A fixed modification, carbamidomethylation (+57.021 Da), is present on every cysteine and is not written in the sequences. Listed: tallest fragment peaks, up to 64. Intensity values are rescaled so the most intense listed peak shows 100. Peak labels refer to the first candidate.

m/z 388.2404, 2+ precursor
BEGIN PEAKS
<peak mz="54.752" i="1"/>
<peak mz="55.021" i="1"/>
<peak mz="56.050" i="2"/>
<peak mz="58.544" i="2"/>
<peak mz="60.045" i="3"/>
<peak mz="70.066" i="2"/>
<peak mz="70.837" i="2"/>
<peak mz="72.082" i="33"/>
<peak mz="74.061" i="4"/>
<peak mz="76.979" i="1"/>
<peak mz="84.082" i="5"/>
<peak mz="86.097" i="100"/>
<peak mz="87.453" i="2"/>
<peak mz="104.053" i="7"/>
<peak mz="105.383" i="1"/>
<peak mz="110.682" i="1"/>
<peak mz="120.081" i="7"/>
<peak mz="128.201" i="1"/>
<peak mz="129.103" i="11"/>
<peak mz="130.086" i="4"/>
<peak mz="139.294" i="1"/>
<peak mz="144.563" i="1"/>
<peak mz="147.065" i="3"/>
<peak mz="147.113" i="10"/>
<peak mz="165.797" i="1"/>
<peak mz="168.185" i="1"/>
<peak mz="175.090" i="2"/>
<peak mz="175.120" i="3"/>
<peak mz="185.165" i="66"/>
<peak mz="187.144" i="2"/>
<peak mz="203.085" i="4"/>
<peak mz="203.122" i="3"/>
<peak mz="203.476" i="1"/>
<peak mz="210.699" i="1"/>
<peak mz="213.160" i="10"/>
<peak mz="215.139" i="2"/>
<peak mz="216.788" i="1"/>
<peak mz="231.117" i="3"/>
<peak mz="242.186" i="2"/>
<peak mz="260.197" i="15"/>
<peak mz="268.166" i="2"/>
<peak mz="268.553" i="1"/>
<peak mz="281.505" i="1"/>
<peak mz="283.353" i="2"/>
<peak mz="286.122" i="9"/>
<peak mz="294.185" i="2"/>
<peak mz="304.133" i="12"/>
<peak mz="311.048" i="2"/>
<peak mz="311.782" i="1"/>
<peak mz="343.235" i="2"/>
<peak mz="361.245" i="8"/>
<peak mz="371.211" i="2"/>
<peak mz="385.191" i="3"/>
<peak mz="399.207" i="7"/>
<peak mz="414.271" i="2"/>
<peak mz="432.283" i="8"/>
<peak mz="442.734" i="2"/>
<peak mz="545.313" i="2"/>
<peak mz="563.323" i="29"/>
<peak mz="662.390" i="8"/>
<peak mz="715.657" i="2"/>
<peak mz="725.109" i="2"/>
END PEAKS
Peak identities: 147.11 = y1 +K, 260.20 = y2 +L, 361.25 = y3 +T, 432.28 = y4 +A, 563.32 = y5 +M, 662.39 = y6 +V, 213.16 = b2 +LV, 129.10 = y1-H2O, 130.09 = y1-NH3, 242.19 = y2-H2O, 343.24 = y3-H2O, 414.27 = y4-H2O, 545.31 = y5-H2O, 185.17 = a2, 175.09 = internal-MA-CO, 187.14 = internal-TL-CO, 203.09 = internal-MA, 203.12 = internal-VM-CO, 215.14 = internal-TL, 231.12 = internal-VM, 286.12 = internal-MAT-H2O, 304.13 = internal-MAT, 72.08 = V immonium, 74.06 = T immonium, 84.08 = K-NH3 immonium, 86.10 = L/I immonium, 104.05 = M immonium
Ranked matches:
  LVMATLK | high, 99%
Elemental formula: C35H66N8O9S | Theoretical neutral mass: 774.4673 Da | Matched intensity: 84% | From protein: Annexin (anxa11a, A0A8C4GN54) | Residues: 330-336 | Species: Dicentrarchus labrax | Observed mass: 774.466 Da

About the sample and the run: The sample material stems from Dicentrarchus labrax. Sample conditions: material: liver; time: 85 days of feeding. Peptides were generated by digestion with trypsin. Spectra were acquired on Q Exactive.